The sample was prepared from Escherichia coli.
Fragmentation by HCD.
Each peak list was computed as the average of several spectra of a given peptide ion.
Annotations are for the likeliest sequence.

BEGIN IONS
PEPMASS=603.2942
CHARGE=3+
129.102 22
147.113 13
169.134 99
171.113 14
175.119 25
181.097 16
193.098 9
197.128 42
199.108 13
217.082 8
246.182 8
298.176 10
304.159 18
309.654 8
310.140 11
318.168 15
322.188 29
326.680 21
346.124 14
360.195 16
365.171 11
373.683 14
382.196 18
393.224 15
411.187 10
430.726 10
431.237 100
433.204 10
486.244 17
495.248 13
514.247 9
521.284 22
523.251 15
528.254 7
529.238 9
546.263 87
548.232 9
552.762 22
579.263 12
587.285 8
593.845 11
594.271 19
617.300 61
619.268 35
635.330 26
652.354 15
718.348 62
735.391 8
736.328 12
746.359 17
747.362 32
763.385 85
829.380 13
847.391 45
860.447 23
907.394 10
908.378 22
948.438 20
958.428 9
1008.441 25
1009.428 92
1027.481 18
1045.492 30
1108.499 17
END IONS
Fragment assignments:
y(1) +R 175.119
y(4) +AGQ 431.237
y(5) +N[Deamidated] 546.263
y(6) +A 617.300
y(7) +T 718.348
y(8) +E 847.391
y(9) +T 948.438
y(10) +P 1045.492
y(10)^2 523.251
y(11)^2 +Q 587.285
b(3) +ALH 322.188
b(4) +A 393.224
b(5) +Q 521.284
b(6) +N 635.330
b(6)^2 318.168
b(7) +Q 763.385
b(7)^2 382.196
b(8)^2 +P 430.726
y(5)-NH3 529.238
y(8)-H2O 829.380
y(10)-H2O 1027.481
y(10)-H2O^2 514.247
b(6)-NH3^2 309.654
b(7)-NH3 746.359
b(7)-NH3^2 373.683
a(7) 735.391
int(PT-CO) 171.113
int(PT-H2O) 181.097
int(PT) 199.108
Best candidate: ALHAQNQPTETAN[Deamidated]AGQR
Chance of being right: 0.95
Modifications: deamidation on N13; Elemental formula: C73H118N26O28; Monoisotopic mass: 1806.8609 Da; Explained intensity: 53%; Cleavages seen: 12 of 16; Protein: Selenocysteine-specific elongation factor (selB, P14081); Residues whose order the peaks leave open: A1-H3, A14-Q16